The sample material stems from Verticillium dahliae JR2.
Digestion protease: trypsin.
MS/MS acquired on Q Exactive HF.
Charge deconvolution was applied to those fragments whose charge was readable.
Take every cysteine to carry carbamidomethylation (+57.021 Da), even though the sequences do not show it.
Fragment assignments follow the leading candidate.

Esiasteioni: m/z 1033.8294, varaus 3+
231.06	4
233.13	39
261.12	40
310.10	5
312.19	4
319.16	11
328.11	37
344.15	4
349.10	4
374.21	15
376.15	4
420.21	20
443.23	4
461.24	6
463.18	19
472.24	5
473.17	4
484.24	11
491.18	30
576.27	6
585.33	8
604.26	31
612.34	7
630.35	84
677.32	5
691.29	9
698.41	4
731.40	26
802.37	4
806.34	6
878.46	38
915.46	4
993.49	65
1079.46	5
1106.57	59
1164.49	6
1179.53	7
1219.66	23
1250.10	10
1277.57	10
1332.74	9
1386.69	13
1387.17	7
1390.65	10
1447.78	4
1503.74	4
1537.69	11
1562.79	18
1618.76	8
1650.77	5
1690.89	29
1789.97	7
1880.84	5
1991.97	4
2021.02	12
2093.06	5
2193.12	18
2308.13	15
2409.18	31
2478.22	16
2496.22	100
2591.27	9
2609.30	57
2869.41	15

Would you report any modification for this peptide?
No, none to report.

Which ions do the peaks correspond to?
319.16: y3, 420.21: y4, 630.35: y6, 731.40: y7, 878.46: y8, 993.49: y9, 1106.57: y10, 1219.66: y11, 1332.74: y12, 1447.78: y13, 1562.79: y14, 1690.89: y15, 1789.97: y16, 2021.02: y18, 2193.12: y20, 2308.13: y21, 2409.18: y22, 2496.22: y23, 2609.30: y24, 1386.69: y25++, 2869.41: y26, 231.06: b2, 328.11: b3, 491.18: b4, 604.26: b5, 691.29: b6, 1079.46: b10, 1537.69: b14, 1880.84: b17, 612.34: y6-H2O, 2478.22: y23-H2O, 310.10: b3-H2O, 473.17: b4-H2O, 463.18: a4, 576.27: a5, 233.13: int(PY-CO), 261.12: int(PY), 312.19: int(TPL), 344.15: int(DDL), 374.21: int(PYL), 461.24: int(PYLS), 472.24: int(KDDL), 484.24: int(PLTGD), 677.32: int(PYLSTD)

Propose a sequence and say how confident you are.
1) DDPYLSTDTACAVKDDLLLDFTPLTGDK - 99%